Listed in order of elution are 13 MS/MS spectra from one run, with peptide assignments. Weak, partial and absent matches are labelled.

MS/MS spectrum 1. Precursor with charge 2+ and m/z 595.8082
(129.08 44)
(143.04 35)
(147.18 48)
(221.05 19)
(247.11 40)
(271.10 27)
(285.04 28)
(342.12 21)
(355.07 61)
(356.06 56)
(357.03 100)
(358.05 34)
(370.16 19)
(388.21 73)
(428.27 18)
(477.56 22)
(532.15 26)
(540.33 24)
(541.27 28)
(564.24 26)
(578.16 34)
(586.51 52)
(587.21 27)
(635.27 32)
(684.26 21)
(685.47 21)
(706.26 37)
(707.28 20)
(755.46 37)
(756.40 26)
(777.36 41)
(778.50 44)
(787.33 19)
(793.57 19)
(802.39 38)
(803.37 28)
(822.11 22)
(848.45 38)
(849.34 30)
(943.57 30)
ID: AAAGAAAAAGGFQR isolated at M+1, probability 0.90
Cleavages seen: 7 of 13
Residues the ladder does not order: A3-G4, G10-R14
Peak labels: b(2) at 143.04, b(4) at 271.10, y(2)-H2O at 285.04, b(5) at 342.12, y(5) at 564.24, precursor-H2O^2 at 586.51, y(6) at 635.27, y(7) at 706.26, y(7) M+1 at 707.28, y(8) at 777.36, y(9) at 848.45

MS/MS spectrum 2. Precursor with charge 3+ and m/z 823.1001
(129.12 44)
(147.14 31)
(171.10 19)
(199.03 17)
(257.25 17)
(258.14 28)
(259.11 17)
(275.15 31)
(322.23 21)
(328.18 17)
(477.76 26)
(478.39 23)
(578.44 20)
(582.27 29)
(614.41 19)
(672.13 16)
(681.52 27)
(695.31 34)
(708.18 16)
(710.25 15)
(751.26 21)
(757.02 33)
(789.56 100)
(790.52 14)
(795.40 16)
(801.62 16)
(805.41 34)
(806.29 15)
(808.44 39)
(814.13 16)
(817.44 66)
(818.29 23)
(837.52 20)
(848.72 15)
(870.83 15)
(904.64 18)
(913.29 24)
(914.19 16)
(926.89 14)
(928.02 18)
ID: TPEEGKQSQAVIEDARLPLEQK isolated at M+1, probability 0.99
Cleavages seen: 10 of 21
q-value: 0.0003
Residues the ladder does not order: E4-K6, Q7-S8, Q9-V11, I12-R16, P18-E20
Peak labels: y(1)-H2O at 129.12, y(1) at 147.14, a(2) at 171.10, b(2) at 199.03, y(2)-H2O at 257.25, y(2) at 275.15, b(3) at 328.18, b(11)^2 at 578.44, y(5) at 614.41, b(14)^2 or y(20)^3 at 757.02, y(21)^3 at 789.56, y(14)^2 at 805.41, b(16)^2 at 870.83, y(16)^2 at 913.29, b(17)^2 at 926.89

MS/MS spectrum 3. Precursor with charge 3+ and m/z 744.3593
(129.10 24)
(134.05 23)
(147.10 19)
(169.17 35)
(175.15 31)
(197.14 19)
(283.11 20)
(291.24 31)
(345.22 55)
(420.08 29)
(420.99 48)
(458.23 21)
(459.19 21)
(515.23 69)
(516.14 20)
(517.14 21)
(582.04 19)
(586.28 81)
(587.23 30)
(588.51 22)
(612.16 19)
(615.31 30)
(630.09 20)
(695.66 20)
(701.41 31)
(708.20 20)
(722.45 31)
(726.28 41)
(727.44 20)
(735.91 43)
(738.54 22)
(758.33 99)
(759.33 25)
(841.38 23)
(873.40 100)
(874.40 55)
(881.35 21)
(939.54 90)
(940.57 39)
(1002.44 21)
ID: KGISQ[Deamidated]TGAPVC[Carbamidomethyl]EEDGDAGLGIR, probability 0.80; alternatively anything else, probability 0.20
Peak labels: y(1) at 175.15, y(3) at 345.22, y(4) at 458.23, b(5) or y(5) at 515.23, y(6) at 586.28, y(6) M+1 at 587.23, b(12)^2 at 615.31, y(13)^2 at 695.66, y(7) at 701.41, precursor-H2O^3 at 738.54, y(8) at 758.33, y(8) M+1 at 759.33, b(9) at 841.38, y(9) at 873.40, y(9) M+1 at 874.40, y(10) at 1002.44

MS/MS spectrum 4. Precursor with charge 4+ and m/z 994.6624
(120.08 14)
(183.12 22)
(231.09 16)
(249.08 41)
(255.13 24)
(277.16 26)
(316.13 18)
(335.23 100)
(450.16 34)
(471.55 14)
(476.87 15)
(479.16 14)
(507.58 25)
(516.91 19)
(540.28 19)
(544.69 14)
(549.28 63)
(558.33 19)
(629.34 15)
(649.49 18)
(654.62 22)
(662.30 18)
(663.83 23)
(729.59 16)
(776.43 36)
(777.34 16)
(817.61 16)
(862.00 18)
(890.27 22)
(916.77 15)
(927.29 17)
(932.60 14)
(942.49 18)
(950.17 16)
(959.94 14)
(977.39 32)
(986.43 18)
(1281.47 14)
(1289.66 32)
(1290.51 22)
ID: EFVC[Carbamidomethyl]SGHQSFM[Oxidation]APSC[Carbamidomethyl]SVLHC[Carbamidomethyl]PAAC[Carbamidomethyl]TC[Carbamidomethyl]SNNIVDC[Carbamidomethyl]R isolated at M+1, probability 0.90
Cleavages seen: 11 of 33
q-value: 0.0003
Residues the ladder does not order: E1-F2, V3-S9, F10-M11, P13-C26, C33-R34
Peak labels: Imm-F at 120.08, a(2) at 249.08, b(2) at 277.16, y(2) at 335.23, y(3) at 450.16, b(9)^2 at 516.91, y(4) at 549.28, y(5) at 662.30, b(11)^2 at 663.83, y(6) at 776.43, y(6) M+1 at 777.34, y(7) at 890.27, y(8) at 977.39, y(22)^2 at 1289.66

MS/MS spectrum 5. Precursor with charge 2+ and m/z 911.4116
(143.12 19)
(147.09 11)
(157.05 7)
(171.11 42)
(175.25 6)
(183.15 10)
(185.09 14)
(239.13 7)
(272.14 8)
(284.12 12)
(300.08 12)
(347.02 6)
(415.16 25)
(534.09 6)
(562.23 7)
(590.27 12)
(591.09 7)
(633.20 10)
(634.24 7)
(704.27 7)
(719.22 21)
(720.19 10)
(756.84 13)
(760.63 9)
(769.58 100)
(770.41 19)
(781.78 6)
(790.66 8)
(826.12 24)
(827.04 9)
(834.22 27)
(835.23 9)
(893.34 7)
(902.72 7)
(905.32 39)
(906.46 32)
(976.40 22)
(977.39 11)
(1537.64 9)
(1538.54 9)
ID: AVLPSDDFAADESC[Carbamidomethyl]APR isolated at M+1, probability 0.99
Cleavages seen: 10 of 16
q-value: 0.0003
Residues the ladder does not order: A1-V2, P4-D7, S13-A15
Peak labels: a(2) at 143.12, y(1)-H2O at 157.05, b(2) at 171.11, y(1) at 175.25, y(2) at 272.14, b(3) at 284.12, y(10)^2 at 562.23, y(5) at 590.27, y(6) at 719.22, y(6) M+1 at 720.19, y(14)^2 at 769.58, y(15)^2 at 826.12, y(7) at 834.22, y(7) M+1 at 835.23, y(8) at 905.32, y(9) at 976.40, y(9) M+1 at 977.39, y(14) at 1537.64, y(14) M+1 at 1538.54

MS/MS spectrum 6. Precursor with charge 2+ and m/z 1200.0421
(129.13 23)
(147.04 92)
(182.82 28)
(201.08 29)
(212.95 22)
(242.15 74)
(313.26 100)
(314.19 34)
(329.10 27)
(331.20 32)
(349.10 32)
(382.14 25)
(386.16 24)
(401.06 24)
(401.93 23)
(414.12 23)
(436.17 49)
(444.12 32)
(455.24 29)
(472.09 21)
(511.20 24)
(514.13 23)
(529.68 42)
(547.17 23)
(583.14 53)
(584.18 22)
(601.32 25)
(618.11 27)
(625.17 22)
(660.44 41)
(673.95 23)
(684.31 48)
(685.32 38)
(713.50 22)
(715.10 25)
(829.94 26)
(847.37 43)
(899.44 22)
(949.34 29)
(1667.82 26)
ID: IQAMSEAGEGPYSETYTFSTTK isolated at M+1, probability 0.99
Cleavages seen: 11 of 21
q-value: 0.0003
Residues the ladder does not order: I1-Q2, S5-E6, G8-T15
Peak labels: y(1)-H2O at 129.13, y(1) at 147.04, b(2) at 242.15, b(3) at 313.26, y(3)-H2O at 331.20, y(3) at 349.10, y(4) at 436.17, b(4) at 444.12, b(5)-NH3 at 514.13, y(5) at 583.14, y(5) M+1 at 584.18, b(6) at 660.44, y(6) at 684.31, y(7) at 847.37, b(9)-H2O at 899.44, y(15) at 1667.82

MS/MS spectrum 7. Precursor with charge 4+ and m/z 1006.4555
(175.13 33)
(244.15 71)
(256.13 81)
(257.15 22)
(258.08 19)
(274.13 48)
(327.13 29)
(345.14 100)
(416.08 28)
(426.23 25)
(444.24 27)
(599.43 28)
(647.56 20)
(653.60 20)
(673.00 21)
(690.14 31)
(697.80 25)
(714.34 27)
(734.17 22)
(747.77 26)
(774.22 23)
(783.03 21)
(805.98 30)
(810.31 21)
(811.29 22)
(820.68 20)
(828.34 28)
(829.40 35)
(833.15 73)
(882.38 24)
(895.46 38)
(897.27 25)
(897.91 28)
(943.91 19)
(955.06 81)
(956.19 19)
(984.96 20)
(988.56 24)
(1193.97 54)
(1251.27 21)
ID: SSVAVTN[Deamidated]GGVEHDLDQIDYIDSC[Carbamidomethyl]TTEEEENDVKQPK, probability 0.65; alternatively SSVAVTNGGVEHDLDQIDYIDSC[Carbamidomethyl]TTEEEENDVKQPK isolated at M+1, probability 0.10; alternatively SSVAVTNGGVEHDLDQIDYIDSC[Carbamidomethyl]TTEEEEN[Deamidated]DVKQPK, probability 0.10; alternatively anything else, probability 0.15
Peak labels under the best match: b(2) at 175.13, y(2) at 244.15, b(3)-H2O at 256.13, b(3) at 274.13, b(4)-H2O at 327.13, b(4) at 345.14, b(5)-H2O at 426.23, b(5) at 444.24, y(5) at 599.43, y(11)^2 at 673.00, y(6) at 714.34, b(9) or y(13)^2 at 774.22, b(16)^2 at 805.98, y(7) at 828.34, y(16)^2 at 955.06, y(31)^3 at 1193.97

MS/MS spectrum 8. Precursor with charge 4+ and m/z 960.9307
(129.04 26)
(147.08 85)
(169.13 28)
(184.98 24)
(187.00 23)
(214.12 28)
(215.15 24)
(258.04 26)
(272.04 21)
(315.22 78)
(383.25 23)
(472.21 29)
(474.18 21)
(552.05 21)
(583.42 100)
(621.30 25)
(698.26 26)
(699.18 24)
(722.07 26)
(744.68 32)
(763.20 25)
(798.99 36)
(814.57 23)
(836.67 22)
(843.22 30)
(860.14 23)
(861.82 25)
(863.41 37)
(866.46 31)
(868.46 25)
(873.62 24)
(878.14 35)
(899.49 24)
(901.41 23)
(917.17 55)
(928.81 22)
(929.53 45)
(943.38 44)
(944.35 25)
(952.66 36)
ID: VDTGVILEEGELKDDGEDSEMQVDAPSDSSAM[Oxidation]AQQK isolated at M+1, probability 0.90
Cleavages seen: 8 of 35
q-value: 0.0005
Residues the ladder does not order: V1-V5, E8-G10, E11-A25, P26-D28, S29-A31, A33-Q35
Peak labels: y(1)-H2O at 129.04, y(1) at 147.08, a(2) or b(4)^2 at 187.00, y(2)-NH3 at 258.04, b(5) at 472.21, y(4) at 474.18, y(11)^2 at 583.42, y(5) at 621.30, b(7) at 698.26, y(8) at 866.46, y(26)^3 at 943.38

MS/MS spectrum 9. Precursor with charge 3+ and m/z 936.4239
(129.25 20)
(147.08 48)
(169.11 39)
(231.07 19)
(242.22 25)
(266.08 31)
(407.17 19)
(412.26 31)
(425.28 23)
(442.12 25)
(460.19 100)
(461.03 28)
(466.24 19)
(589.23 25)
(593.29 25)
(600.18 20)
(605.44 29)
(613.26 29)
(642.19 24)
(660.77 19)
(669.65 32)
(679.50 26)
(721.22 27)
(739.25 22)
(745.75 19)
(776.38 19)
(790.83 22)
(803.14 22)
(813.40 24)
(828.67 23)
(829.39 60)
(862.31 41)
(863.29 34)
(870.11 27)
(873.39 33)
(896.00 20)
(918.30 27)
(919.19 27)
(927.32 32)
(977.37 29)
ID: LQAELEEGENPVSAFQSDGTDEPESK isolated at M+1, probability 0.90
Cleavages seen: 8 of 25
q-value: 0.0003
Residues the ladder does not order: L1-Q2, A3-E4, L5-E7, G8-S17, G19-D21, P23-S25
Peak labels: y(1) at 147.08, b(2) at 242.22, b(7)^2 at 407.17, b(4) at 442.12, y(4) at 460.19, y(4) M+1 at 461.03, y(5) at 589.23, b(7) at 813.40, y(8) at 862.31, y(9) at 977.37

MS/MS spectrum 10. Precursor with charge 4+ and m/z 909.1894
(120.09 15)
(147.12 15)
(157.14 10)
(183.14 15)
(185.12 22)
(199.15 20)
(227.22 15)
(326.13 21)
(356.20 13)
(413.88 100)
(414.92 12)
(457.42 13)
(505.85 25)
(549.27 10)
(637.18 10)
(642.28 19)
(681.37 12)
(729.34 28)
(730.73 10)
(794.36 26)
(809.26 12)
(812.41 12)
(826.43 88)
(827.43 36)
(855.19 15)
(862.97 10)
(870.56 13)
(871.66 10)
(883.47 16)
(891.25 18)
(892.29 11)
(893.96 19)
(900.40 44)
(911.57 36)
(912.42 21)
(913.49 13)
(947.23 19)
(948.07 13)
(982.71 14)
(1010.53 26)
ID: LLEPLDLSGGDEDEGEAAGGPRGDNASPSPSGTPLVR isolated at M+1, probability 0.90
Cleavages seen: 10 of 36
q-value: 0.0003
Residues the ladder does not order: L1-E3, P4-D6, S8-E16, G19-S27, G32-R37
Peak labels: y(1)-H2O at 157.14, a(2) at 199.15, b(2) or b(4)^2 at 227.22, b(3) at 356.20, y(8)^2 at 413.88, y(9)^2 at 457.42, y(10)^2 at 505.85, y(11)^2 or b(5)-NH3 at 549.27, y(6) at 642.28, b(6) at 681.37, y(7) at 729.34, b(7) at 794.36, y(8) at 826.43, y(8) M+1 at 827.43, y(19)^2 at 911.57, y(9) at 913.49, y(20)^2 or y(30)^3 at 947.23, y(21)^2 at 982.71, y(10) at 1010.53

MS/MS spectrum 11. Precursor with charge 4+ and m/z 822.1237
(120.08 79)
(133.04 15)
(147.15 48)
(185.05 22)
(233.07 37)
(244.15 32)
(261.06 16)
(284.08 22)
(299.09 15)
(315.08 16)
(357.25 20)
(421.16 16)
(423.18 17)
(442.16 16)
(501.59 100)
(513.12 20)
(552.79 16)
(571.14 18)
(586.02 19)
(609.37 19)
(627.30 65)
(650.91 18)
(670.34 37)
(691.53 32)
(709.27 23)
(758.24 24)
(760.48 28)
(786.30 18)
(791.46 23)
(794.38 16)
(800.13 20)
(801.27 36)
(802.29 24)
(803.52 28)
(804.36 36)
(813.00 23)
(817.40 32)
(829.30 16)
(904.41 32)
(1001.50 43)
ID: DAPWTSNSSEKAPDMSSSEEFPSFGAQVAPK isolated at M+1, probability 0.90
Cleavages seen: 9 of 30
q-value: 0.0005
Residues the ladder does not order: D1-P3, W4-T5, S6-F21, G25-V28
Peak labels: Imm-F at 120.08, y(1) at 147.15, y(2) at 244.15, b(3) at 284.08, y(3) at 315.08, a(4) at 442.16, b(5) at 571.14, y(7) at 670.34, y(8) at 817.40, y(9) at 904.41, y(10) at 1001.50

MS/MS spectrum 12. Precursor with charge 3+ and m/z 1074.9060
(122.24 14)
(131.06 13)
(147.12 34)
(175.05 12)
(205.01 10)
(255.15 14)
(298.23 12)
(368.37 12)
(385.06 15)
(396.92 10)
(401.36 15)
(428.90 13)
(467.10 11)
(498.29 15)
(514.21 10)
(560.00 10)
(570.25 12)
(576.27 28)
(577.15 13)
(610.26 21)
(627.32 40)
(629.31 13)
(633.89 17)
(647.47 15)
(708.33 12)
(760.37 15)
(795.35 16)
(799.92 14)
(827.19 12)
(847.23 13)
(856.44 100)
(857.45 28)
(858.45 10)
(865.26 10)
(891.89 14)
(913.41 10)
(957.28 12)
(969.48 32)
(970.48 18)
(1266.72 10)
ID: KEQGALPAQAVSLSGSQESSPTVLPTQELLR isolated at M+1, probability 0.90
Cleavages seen: 11 of 30
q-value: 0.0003
Residues the ladder does not order: K1-A5, P7-A8, Q9-L13, S14-Q17, P21-V23, P25-E28
Peak labels: y(1) at 175.05, y(3) at 401.36, y(7)^2 at 428.90, b(5) at 514.21, b(6)-NH3 at 610.26, b(6) at 627.32, y(11)^2 at 633.89, b(13)^2 at 647.47, b(8) at 795.35, b(17)^2 at 827.19, y(7) at 856.44, y(7) M+1 at 857.45, b(18)^2 at 891.89, y(8) at 969.48, y(8) M+1 at 970.48, y(11) at 1266.72

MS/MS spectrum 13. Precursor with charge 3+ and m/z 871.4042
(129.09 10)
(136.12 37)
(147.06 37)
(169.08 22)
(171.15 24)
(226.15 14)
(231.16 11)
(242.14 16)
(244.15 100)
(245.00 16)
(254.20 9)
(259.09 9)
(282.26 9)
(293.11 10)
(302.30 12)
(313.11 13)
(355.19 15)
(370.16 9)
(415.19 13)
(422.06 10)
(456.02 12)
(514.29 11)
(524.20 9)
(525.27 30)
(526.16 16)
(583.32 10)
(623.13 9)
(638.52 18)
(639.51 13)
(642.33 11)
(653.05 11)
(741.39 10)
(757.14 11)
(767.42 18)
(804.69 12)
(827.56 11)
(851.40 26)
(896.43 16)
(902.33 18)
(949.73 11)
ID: VAAVDDESDYQTEYEEELPAIPK isolated at M+1, probability 0.90
Cleavages seen: 9 of 22
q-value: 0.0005
Residues the ladder does not order: V1-A2, V4-D9, Y10-E15, P19-I21
Peak labels: y(1)-H2O at 129.09, Imm-Y at 136.12, y(1) at 147.06, b(2) at 171.15, y(2)-H2O at 226.15, b(3) at 242.14, y(2) at 244.15, y(5) at 525.27, y(6) at 638.52, y(7) at 767.42, y(8) at 896.43, b(9) at 902.33

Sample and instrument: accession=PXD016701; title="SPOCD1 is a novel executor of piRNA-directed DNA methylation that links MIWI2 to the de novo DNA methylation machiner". The sample originates from Mus musculus. E16.5 foetal testes (50 per replicate) lysed hypotonically, benzonase-treated, anti-HA magnetic bead IP, Rapigest elution, trypsin digestion, STAGE-tip desalting; nanoLC (50 cm EasySpray) on Orbitrap Fusion Lumos, label-free DDA. The peptides come from proteins digested with trypsin. The instrument in this experiment was Orbitrap Fusion Lumos; ions were fragmented by HCD. Low-resolution MS/MS; allow 0.5 m/z on fragment masses.